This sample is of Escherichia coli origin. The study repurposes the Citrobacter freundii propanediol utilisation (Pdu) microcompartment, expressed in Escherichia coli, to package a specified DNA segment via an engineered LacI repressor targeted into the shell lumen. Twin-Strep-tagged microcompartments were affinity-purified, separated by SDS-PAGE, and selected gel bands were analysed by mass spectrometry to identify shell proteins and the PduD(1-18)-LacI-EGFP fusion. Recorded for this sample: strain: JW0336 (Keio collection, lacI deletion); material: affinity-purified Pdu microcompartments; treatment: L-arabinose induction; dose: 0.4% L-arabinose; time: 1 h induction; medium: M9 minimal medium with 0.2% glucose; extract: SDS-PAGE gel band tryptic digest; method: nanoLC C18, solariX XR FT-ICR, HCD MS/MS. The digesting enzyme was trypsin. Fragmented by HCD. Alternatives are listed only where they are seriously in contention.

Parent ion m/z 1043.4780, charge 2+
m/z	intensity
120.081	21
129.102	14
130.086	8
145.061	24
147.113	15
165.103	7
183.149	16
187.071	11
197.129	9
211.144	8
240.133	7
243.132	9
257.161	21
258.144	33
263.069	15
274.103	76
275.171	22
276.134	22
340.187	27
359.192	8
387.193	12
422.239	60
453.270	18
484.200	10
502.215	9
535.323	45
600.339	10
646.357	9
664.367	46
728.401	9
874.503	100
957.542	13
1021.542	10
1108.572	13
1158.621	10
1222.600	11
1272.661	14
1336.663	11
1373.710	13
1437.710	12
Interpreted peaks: y(1)+ +K at 147.11, y(2)+ +Q at 275.17, y(3)+ +F at 422.24, y(4)+ +L at 535.32, y(5)+ +E at 664.37, y(7)+ +PI at 874.50, y(8)+ +M(+15.99) at 1021.54, y(9)+ +S at 1108.57, y(11)+ +NN at 1336.66, y(12)+ +T at 1437.71, b(2)+ +SG at 145.06, b(3)+ +E at 274.10, b(5)+ +ID at 502.22, y(1)-H2O+ at 129.10, y(1)-NH3+ at 130.09, y(2)-H2O+ at 257.16, y(2)-NH3+ at 258.14, y(5)-H2O+ at 646.36, y(8)-CH4SO+ at 957.54, y(10)-CH4SO+ at 1158.62, y(11)-CH4SO+ at 1272.66, y(12)-CH4SO+ at 1373.71, b(5)-H2O+ at 484.20, int PI-CO at 183.15, int GE at 187.07, int PI at 211.14, int EI at 243.13, int DM(+15.99) at 263.07, int FQ at 276.13, int PIE at 340.19, int PIEL at 453.27, int PIELF at 600.34, int PIELFQ at 728.40, imm. F at 120.08
Likeliest peptide: SGEIDM(+15.99)TNNSM(+15.99)PIELFQK (near certain, 99%)
Elemental formula: C87H140N22O33S2
Calculated monoisotopic mass: 2084.9395 Da
Error: +1.0 ppm
Intensity explained: 93%
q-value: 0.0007